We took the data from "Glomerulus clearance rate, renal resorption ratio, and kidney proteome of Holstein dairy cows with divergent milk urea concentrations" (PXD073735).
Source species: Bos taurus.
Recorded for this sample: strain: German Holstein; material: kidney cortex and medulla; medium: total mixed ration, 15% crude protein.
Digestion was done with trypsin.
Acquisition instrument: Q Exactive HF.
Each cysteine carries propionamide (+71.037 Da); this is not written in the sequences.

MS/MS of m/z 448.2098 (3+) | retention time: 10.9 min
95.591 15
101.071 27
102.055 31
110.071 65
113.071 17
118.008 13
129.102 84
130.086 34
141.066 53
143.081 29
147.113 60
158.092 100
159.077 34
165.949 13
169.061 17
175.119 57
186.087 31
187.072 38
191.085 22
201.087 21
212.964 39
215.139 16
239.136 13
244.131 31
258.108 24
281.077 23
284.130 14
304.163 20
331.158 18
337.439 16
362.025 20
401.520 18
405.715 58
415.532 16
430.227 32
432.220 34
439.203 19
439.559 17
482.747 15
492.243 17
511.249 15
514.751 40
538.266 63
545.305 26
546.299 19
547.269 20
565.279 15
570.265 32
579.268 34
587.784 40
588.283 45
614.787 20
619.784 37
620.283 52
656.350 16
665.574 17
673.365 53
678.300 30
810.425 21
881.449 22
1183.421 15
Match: NAEM(ox)AHQLQER (almost certain, 99%)
Molecular formula: C53H87N19O20S
Bonds covered: 9 of 10
Precursor neutral mass: 1341.608 Da
What each peak is: [(101.071, "Q immonium"), (102.055, "E immonium"), (110.071, "H immonium"), (158.092, "a2+"), (169.061, "b2-NH3+"), (175.119, "y1+"), (186.087, "b2+"), (304.163, "y2+"), (405.715, "y6++"), (432.220, "y3+"), (514.751, "y8++"), (545.305, "y4+"), (547.269, "y9-CH4SO++"), (570.265, "y9-H2O++"), (579.268, "y9++"), (614.787, "y10++"), (673.365, "y5+"), (810.425, "y6+")]